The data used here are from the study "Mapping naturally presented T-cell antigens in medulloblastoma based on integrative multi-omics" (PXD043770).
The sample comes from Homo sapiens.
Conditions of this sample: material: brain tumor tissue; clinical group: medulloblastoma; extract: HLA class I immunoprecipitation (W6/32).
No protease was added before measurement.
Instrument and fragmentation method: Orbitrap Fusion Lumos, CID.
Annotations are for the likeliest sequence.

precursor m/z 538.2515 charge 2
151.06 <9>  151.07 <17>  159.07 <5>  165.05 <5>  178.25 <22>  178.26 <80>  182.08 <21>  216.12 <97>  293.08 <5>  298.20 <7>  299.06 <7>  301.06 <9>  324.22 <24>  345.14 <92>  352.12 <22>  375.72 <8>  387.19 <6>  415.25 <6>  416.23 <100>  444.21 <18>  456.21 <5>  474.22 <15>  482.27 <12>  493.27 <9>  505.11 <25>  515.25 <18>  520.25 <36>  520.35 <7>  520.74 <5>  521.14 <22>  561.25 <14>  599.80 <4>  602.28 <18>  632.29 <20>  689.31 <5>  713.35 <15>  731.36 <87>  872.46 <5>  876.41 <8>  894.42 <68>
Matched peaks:
182.08  y1+
345.14  y2+
444.21  y3+
515.25  y4+
602.28  y5+
689.31  y6+
387.19  b4+
474.22  b5+
561.25  b6+
632.29  b7+
731.36  b8+
894.42  b9+
456.21  b5-H2O+
713.35  b8-H2O+
876.41  b9-H2O+
Peptide matches:
1. LSDASSAVYY	99%
PTMs: none
Elemental formula: C48H70N10O18
Theoretical neutral mass: 1074.4870 Da
From protein: Transcription factor SOX-18 (SOX18, P35713)